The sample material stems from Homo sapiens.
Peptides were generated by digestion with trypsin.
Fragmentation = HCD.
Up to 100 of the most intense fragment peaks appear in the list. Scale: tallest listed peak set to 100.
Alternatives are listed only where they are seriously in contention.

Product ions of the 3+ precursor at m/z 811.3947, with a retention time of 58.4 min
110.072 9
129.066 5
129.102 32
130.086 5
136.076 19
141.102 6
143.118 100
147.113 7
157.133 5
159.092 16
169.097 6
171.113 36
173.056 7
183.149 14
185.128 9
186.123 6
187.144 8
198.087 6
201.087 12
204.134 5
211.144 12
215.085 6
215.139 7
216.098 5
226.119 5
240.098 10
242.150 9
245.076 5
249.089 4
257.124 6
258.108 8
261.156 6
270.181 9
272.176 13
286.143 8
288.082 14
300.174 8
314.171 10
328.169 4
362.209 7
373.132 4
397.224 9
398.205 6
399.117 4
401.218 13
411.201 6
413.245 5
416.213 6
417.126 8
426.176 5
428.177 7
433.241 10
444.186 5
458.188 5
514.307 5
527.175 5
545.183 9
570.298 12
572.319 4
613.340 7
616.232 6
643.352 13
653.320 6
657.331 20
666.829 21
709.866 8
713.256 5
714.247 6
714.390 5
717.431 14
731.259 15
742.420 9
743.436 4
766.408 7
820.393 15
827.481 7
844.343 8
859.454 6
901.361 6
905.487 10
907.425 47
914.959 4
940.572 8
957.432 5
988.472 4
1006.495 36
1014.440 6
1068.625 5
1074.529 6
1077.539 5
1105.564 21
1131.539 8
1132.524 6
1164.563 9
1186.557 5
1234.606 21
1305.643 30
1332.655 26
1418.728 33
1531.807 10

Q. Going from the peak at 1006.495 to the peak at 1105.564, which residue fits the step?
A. The peaks are 99.069 apart, matching valine (V) with residue mass 99.068.

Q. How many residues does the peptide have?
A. 22 amino acid residues.

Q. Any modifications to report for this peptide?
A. No, there is none to report.

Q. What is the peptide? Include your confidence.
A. AVDGDEQWILAEVVSYSHATNK
Probability: 0.99
Not ruled out: none

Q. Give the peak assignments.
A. a2 143.118 | y8 907.425 | b2 171.113 | y9 1006.495 | y13 1418.728 | y1-H2O 129.102 | y12 1305.643 | y10 1105.564 | y11 1234.606 | y6 657.331 | imm(Y) 136.076 | imm(W) 159.092 | y7 820.393 | internal DGD 288.082 | y5 570.298 | internal AE 201.087 | internal LAE 314.171 | y4 433.241 | internal EQ-H2O 240.098 | y14 1531.807 | internal LA 185.128 | imm(H) 110.072 | y20 2+ 1131.539 | internal EQ 258.108 | b3 286.143 | internal DGDE 417.126 | y13 2+ 709.866 | y14 2+ 766.408 | y1 147.113 | internal DG 173.056 | y15 2+ 859.454 | y4-NH3 416.213 | b8 901.361 | y2 261.156 | internal TN-H2O 198.087 | y12 2+ 653.320 | internal EQW-H2O 426.176 | internal DE 245.076 | y1-NH3 130.086 | internal LA-CO 157.133 | b5 458.188 | internal TN 216.098 | internal EQW 444.186 | y16-NH3 2+ 914.959 | internal DEQ 373.132